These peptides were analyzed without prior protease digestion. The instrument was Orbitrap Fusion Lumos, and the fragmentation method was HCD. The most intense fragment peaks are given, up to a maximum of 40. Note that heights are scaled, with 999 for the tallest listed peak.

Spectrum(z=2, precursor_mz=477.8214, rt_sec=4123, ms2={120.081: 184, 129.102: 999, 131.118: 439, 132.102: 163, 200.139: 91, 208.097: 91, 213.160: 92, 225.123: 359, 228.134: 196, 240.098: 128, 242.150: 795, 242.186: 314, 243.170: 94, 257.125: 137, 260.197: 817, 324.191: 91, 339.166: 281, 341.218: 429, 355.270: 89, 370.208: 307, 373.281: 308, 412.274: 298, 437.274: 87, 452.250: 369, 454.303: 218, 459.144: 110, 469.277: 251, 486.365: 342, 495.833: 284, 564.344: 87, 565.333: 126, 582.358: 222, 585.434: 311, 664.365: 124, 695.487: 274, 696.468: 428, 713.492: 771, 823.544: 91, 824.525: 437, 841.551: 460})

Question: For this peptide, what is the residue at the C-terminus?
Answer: The residue is leucine or isoleucine (L/I).

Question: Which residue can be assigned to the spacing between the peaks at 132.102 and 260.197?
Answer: A difference of 128.095 is observed; it matches lysine (K), residue mass 128.095.

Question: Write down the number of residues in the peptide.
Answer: Its length is 8 residues.

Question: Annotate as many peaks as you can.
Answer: y1 at 132.102; internal QV-CO at 200.139; internal VL at 213.160; b2-NH3 at 225.123; internal QV at 228.134; b2 at 242.150; y2-H2O at 242.186; y2-NH3 at 243.170; internal QQ at 257.125; y2 at 260.197; internal QVL at 341.218; y3-H2O at 355.270; b3 at 370.208; y3 at 373.281; b7++ at 412.274; b4-NH3 at 452.250; internal QVLL at 454.303; b4 at 469.277; y4 at 486.365; b5-H2O at 564.344; b5-NH3 at 565.333; b5 at 582.358; y5 at 585.434; y6-NH3 at 696.468; y6 at 713.492; b7 at 823.544; y7-NH3 at 824.525; y7 at 841.551

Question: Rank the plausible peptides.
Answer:
- IQQVLLKI, probability 99%

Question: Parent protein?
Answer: Importin-8 (IPO8, O15397), residues 301 to 308.

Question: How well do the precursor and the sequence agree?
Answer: m/z (calc) = 477.8210; error = +0.9 ppm.

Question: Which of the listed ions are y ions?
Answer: y1, y2, y3, y4, y5, y6 and y7.